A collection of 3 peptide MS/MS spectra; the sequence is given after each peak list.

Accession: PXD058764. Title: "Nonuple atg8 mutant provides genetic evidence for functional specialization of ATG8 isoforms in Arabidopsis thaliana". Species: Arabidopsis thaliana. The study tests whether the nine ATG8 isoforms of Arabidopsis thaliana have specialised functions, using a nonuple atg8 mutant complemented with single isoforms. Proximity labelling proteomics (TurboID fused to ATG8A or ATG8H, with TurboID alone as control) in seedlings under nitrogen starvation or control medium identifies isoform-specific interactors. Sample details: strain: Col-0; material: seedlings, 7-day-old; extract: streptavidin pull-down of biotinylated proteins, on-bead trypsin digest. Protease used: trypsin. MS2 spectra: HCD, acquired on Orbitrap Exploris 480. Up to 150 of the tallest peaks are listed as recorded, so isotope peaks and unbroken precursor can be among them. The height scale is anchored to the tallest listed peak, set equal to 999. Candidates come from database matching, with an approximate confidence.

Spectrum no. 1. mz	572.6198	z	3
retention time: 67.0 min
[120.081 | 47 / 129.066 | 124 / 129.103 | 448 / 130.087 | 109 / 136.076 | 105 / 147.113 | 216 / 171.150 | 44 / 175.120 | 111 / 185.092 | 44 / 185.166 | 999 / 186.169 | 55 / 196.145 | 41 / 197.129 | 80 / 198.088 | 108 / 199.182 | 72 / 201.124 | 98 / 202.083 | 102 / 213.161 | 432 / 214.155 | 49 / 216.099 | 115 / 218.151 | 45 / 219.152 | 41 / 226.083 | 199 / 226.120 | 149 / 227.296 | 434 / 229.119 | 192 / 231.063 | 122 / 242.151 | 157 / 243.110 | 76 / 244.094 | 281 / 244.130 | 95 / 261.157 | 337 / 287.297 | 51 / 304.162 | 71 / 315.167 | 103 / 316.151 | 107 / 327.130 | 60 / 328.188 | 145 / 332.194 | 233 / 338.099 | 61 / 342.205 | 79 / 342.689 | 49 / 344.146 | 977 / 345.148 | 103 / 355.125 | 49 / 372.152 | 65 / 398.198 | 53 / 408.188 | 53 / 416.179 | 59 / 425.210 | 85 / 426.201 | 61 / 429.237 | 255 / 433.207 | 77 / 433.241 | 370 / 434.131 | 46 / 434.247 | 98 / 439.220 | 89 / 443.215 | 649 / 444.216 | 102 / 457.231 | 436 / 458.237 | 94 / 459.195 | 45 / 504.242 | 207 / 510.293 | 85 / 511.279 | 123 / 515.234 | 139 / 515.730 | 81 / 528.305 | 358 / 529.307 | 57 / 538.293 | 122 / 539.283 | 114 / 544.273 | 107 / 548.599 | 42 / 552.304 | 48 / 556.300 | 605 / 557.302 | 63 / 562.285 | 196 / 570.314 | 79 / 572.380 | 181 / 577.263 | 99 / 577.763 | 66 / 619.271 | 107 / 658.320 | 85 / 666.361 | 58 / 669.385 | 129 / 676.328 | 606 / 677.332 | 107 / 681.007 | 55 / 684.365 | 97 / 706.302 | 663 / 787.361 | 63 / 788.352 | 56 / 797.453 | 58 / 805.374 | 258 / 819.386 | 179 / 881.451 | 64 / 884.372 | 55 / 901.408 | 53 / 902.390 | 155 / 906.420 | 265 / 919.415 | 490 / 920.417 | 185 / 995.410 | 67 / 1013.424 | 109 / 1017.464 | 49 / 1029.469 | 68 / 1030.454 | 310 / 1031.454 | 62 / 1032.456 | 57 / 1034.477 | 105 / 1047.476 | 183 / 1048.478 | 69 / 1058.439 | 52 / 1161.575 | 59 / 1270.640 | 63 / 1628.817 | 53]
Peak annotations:
y1-H2O: 129.10
y1-NH3: 130.09
y1: 147.11
a2: 185.17
a2 M+1: 186.17
internal LD-CO: 201.12
b2: 213.16
internal IQ-CO: 214.16
internal NE-CO: 216.10
internal NE-H2O: 226.08
internal LD: 229.12
internal DD: 231.06
internal IQ: 242.15
internal QN: 243.11
internal NE: 244.09
y2-NH3: 244.13
y2: 261.16
y3-NH3: 315.17
b3: 328.19
y3: 332.19
internal DLI: 342.21
internal LDD: 344.15
internal LDD M+1: 345.15
internal QNE: 372.15
internal NETA: 416.18
y4: 433.24
y4 M+1: 434.25
b4: 443.22
b4 M+1: 444.22
internal LDDL: 457.23
internal LDDL M+1: 458.24
y9-H2O^2: 515.23
a5: 528.31
a5 M+1: 529.31
b5-H2O: 538.29
y5-H2O: 544.27
b5: 556.30
b5 M+1: 557.30
y5: 562.29
y6-H2O: 658.32
b6: 669.39
y6: 676.33
y6 M+1: 677.33
y7-H2O: 787.36
y7-NH3: 788.35
y7: 805.37
y8-H2O: 901.41
y8-NH3: 902.39
y8: 919.42
y8 M+1: 920.42
y9-H2O: 1029.47
y9-NH3: 1030.45
y9-NH3 M+1: 1031.45
y9-NH3 M+2: 1032.46
y9: 1047.48
y9 M+1: 1048.48
Top hit: VLDDLIQNENETANK (confidence 0.99)

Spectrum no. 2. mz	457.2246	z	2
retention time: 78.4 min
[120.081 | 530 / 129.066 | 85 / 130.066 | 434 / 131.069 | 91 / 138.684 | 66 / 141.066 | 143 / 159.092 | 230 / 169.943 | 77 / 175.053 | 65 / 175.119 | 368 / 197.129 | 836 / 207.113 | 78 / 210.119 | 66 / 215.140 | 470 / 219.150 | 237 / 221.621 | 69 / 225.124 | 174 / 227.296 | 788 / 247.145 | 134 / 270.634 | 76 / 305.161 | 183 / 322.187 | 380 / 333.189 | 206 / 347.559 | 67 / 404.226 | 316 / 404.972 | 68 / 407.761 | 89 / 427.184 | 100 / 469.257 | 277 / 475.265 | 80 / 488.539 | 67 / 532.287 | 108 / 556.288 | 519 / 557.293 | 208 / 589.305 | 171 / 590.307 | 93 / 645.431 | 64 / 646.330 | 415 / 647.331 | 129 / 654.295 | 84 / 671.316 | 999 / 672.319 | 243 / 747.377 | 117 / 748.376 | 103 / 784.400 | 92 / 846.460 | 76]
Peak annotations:
Imm-F: 120.08
y1: 175.12
a2: 215.14
b2-H2O: 225.12
y2-NH3: 305.16
y2: 322.19
b4-H2O: 427.18
y3: 469.26
y4: 556.29
y4 M+1: 557.29
y5-NH3: 654.30
y5: 671.32
y5 M+1: 672.32
y6: 784.40
Top hit: ELDSFFR (confidence 0.99)

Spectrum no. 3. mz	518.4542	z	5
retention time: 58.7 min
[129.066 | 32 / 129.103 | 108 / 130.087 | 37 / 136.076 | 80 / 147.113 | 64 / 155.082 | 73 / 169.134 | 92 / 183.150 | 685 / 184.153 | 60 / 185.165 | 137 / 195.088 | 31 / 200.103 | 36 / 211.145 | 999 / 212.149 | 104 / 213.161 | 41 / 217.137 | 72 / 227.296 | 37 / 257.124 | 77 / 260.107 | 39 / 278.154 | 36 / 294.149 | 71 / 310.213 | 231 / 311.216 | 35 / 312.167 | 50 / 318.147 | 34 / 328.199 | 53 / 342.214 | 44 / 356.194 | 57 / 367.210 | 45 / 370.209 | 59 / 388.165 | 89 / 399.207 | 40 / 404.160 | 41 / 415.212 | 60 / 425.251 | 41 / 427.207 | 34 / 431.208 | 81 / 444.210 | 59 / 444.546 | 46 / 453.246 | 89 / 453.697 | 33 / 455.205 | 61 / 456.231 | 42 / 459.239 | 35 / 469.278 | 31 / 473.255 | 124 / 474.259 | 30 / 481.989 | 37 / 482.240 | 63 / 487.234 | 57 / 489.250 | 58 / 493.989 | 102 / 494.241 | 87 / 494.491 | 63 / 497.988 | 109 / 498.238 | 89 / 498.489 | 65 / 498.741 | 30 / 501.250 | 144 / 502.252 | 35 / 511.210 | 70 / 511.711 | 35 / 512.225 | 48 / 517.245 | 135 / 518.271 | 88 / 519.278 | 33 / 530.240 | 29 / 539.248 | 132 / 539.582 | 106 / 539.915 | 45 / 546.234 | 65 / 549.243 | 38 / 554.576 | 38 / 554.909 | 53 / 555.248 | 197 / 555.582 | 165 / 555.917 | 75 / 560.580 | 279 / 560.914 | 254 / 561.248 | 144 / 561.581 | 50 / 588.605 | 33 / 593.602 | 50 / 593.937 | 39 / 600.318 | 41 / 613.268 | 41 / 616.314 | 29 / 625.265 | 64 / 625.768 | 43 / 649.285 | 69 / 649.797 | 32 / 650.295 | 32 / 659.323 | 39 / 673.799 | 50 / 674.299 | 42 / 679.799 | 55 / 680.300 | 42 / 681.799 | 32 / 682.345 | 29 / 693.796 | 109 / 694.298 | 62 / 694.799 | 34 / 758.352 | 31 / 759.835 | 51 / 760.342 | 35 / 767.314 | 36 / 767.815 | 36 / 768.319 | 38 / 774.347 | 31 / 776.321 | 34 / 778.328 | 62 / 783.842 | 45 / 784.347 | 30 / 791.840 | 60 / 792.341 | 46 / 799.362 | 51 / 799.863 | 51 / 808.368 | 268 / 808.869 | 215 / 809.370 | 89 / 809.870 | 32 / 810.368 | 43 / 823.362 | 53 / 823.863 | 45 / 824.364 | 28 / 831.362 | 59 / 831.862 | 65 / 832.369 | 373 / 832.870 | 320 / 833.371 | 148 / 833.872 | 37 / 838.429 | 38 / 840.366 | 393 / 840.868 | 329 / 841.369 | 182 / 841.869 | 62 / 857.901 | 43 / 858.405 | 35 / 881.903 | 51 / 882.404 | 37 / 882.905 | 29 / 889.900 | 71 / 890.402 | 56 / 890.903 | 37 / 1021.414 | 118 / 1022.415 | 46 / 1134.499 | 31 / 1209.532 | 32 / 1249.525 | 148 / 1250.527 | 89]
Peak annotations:
y1-H2O: 129.10
y1-NH3: 130.09
Imm-Y: 136.08
y1: 147.11
a2: 217.14
y2: 294.15
y3-CH4SO: 367.21
y3: 431.21
a6: 473.26
a6 M+1: 474.26
y4-CH4SO: 482.24
b6: 501.25
b6 M+1: 502.25
y4: 546.23
y14^3: 560.58
y14^3 M+1: 560.91
y14^3 M+2: 561.25
y14^3 M+3: 561.58
y15^3: 593.60
y15^3 M+1: 593.94
b7: 600.32
y10^2: 613.27
y11-CH4SO^2: 649.80
y11-CH4SO^2 M+1: 650.30
y5: 659.32
y11^2: 681.80
y6: 774.35
y13^2: 791.84
y13^2 M+1: 792.34
y14-CH4SO^2: 808.37
y14-CH4SO^2 M+1: 808.87
y14-CH4SO^2 M+2: 809.37
y14-CH4SO^2 M+3: 809.87
y14-H2O^2: 831.36
y14-H2O^2 M+1: 831.86
y14^2: 840.37
y14^2 M+1: 840.87
y14^2 M+2: 841.37
y14^2 M+3: 841.87
y15-CH4SO^2: 857.90
y15-CH4SO^2 M+1: 858.41
y15^2: 889.90
y15^2 M+1: 890.40
y15^2 M+2: 890.90
Top hit: IMGAAGVPLVPGYHGHEQDIDHM[Oxidation]K (confidence 0.85); alternatively IM[Oxidation]GAAGVPLVPGYHGHEQDIDHMK (confidence 0.10)